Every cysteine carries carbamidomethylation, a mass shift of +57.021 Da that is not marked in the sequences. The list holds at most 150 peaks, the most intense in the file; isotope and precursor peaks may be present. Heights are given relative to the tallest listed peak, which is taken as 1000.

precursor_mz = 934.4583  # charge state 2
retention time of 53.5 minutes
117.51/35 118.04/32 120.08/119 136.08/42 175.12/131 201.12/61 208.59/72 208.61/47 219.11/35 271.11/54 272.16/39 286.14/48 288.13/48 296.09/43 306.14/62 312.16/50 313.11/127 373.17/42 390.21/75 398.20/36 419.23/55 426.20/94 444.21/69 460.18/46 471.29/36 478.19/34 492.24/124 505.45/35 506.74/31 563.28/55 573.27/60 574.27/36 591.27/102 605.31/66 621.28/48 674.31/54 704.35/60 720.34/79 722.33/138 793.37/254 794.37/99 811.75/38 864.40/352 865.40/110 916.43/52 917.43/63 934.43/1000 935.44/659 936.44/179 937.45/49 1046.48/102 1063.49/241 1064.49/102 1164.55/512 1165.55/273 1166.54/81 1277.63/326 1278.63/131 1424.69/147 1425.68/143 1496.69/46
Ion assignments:
175.12: y_1 +R
492.24: y_4 +TSE
621.28: y_5 +E
722.33: y_6 +T
793.37: y_7 +A
864.40: y_8 +A
1063.49: y_10 +QA
1164.55: y_11 +T
1277.63: y_12 +L
1424.69: y_13 +F
286.14: b_3 +GDL
373.17: b_4 +S
444.21: b_5 +A
591.27: b_6 +F
704.35: b_7 +L
917.43: y_9-18
1046.48: y_10-17
426.20: b_5-18
573.27: b_6-18
916.43: b_9-17
563.28: a_6
201.12: LS internal
219.11: AF internal
272.16: LSA internal
288.13: SAF-18 internal
306.14: SAF internal
419.23: LSAF internal
120.08: F immonium
574.27: b_6-18 M+1
794.37: y_7 M+1
865.40: y_8 M+1
1064.49: y_10 M+1
1165.55: y_11 M+1
1278.63: y_12 M+1
Suggested sequence: GDLSAFLTQAAATETSER 0.99
PTMs: none
Molecular formula: C78H126N22O31
Mass error: +3.3 ppm
Backbone bonds with an ion: 12 of 17
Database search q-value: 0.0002
Measured neutral mass: 1866.902 Da

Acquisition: The proteins had been digested by trypsin. Mass spectrometer Q Exactive, fragmentation HCD.